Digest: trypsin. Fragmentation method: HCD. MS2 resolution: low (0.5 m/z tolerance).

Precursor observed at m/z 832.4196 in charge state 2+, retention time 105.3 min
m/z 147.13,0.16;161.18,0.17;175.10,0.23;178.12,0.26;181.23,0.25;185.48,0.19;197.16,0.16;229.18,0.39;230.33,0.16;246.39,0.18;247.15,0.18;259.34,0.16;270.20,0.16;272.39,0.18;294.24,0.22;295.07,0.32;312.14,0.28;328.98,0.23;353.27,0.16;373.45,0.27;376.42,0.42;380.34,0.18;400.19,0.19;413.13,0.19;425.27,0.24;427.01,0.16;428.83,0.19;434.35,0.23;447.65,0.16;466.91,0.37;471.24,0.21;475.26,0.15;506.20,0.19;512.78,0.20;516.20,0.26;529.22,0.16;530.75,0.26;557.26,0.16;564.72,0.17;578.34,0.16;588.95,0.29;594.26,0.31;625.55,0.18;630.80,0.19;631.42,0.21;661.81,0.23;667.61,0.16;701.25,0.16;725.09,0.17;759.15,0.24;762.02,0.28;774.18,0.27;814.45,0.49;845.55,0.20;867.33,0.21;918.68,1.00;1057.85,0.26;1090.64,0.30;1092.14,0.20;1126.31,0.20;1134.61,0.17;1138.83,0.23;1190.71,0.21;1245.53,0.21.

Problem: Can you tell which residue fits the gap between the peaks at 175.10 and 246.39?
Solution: With a residue mass of 71.04, alanine (A) matches the gap of 71.29.

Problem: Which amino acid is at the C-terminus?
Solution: R = arginine.

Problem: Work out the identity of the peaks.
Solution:
  175.10 y1 +R
  246.39 y2 +A
  506.20 y4 +IF
  918.68 y8
  1090.64 y10 +GD
  229.18 b2 +LD
  376.42 b3 +F
  475.26 b4 +V
  631.42 b6 +VG

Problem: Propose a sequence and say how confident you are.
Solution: LDFVVGDPEDAIFAR [0.99]

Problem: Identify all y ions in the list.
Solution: y1, y2, y4, y8 and y10.

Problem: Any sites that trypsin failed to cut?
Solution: None.

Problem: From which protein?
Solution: SsuA/THI5-like domain-containing protein (DR_0268, Q9RXP2), residues 78 to 92.